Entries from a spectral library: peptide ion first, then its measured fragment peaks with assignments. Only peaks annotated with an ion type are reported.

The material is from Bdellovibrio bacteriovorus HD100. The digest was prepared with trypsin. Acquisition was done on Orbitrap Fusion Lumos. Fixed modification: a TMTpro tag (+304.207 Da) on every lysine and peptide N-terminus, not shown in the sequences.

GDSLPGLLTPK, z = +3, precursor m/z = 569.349
155.081 12 internal PG
268.165 13 internal LPG
274.690 27 y(2)(2+)
305.214 7 cleaved tag
451.320 37 y(1)
477.262 7 b(2)
536.300 3 a(3)
546.284 8 b(3)-H2O
548.373 100 y(2)
564.294 37 b(3)
631.409 3 y(3)-H2O
649.383 14 a(4)
659.369 9 b(4)-H2O
677.379 83 b(4)
762.508 5 y(4)
803.462 5 a(6)
831.453 57 b(6)
916.541 5 a(7)
944.538 18 b(7)
Confidence in the match: 99%

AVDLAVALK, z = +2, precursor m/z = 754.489
305.214 28 cleaved tag
348.257 8 a(1)
376.252 59 b(1)
451.320 100 y(1)
475.320 35 b(2)
564.404 47 y(2)
590.347 94 b(3)
635.441 65 y(3)
703.429 55 b(4)
734.513 39 y(4)
774.461 93 b(5)
805.547 26 y(5)
873.528 78 b(6)
918.627 27 y(6)
944.574 67 b(7)
1033.660 23 y(7)
1057.655 32 b(8)
1132.735 11 y(8)
Confidence in the match: 99%

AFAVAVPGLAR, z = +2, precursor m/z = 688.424
175.118 36 y(1)
246.156 7 y(2)
268.165 20 internal AVP
305.214 17 cleaved tag
318.180 8 internal FAV
339.201 19 internal PGLA
348.257 20 a(1)
376.252 68 b(1)
389.215 7 internal FAVA
495.326 7 a(2)
496.287 61 y(5)-NH3
513.313 71 y(5)
523.319 37 b(2)
566.364 6 a(3)
594.357 57 b(3)
612.381 19 y(6)
679.417 12 precursor-H2O(2+)
683.420 38 y(7)
693.425 52 b(4)
764.462 100 b(5)
782.493 29 y(8)
835.537 6 a(6)
853.525 43 y(9)
863.530 59 b(6)
1000.592 81 y(10)
Confidence in the match: 99%